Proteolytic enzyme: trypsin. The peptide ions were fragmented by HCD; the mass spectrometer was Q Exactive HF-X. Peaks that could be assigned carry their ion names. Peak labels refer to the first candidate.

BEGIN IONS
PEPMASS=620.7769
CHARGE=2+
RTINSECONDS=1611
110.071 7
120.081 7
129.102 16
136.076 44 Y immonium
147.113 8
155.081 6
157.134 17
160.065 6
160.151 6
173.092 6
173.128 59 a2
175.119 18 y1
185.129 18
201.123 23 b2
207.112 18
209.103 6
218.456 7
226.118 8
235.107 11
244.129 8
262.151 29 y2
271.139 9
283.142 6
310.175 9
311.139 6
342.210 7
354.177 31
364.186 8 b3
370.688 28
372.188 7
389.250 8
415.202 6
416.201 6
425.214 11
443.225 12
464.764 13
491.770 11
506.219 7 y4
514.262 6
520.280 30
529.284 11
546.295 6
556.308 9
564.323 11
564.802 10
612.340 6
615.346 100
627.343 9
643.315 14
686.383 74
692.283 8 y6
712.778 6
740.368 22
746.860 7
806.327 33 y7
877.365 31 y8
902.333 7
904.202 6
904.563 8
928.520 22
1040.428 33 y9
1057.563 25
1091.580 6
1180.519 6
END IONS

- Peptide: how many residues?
  11 amino acid residues.

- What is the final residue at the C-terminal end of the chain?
  Arginine, written R.

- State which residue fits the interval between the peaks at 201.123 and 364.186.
  Delta = 163.063; match: tyrosine (Y) (residue mass 163.063).

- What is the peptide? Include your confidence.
  SIYANADEDSR
Assignment confidence: 0.99

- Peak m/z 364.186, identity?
  m/z: 364.186 | Ion: b3 | Description: the first 3 residues (SIY), charge 1+